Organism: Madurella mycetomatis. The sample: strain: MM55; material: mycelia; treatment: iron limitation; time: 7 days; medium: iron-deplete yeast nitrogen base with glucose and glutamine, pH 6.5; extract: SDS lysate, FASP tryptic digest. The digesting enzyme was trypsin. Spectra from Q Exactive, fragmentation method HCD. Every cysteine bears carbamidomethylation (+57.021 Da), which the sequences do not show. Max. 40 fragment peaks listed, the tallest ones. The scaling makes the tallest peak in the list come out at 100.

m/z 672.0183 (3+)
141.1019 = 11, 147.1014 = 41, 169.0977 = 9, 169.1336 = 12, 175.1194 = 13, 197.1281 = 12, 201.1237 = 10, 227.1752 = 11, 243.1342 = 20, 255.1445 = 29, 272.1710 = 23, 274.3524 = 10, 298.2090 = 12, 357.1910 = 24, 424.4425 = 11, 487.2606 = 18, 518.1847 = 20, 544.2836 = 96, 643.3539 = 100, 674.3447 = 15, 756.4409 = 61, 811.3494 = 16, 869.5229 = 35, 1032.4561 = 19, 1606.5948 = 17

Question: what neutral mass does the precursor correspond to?
Take the m/z, subtract 1.00728, multiply what remains by 3, and you get 2013.033 Da.

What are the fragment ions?
y1 +R 175.1194
y2 +P 272.1710
y4 +TN 487.2606
y5 +G 544.2836
y6 +V 643.3539
y7 +L 756.4409
y8 +L 869.5229
b3 +IWG 357.1910
b9 1032.4561
y2-NH3 255.1445
int. IL 227.1752
int. IE 243.1342

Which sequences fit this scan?
  IWGIESADCILLVGTNPR (0.99)

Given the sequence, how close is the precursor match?
Calculated m/z 672.0191 implies an error of -1.1 ppm.

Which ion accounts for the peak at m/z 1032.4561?
The annotation at m/z 1032.4561 is b9, which stands for the first 9 residues (IWGIESADC), charge 1+.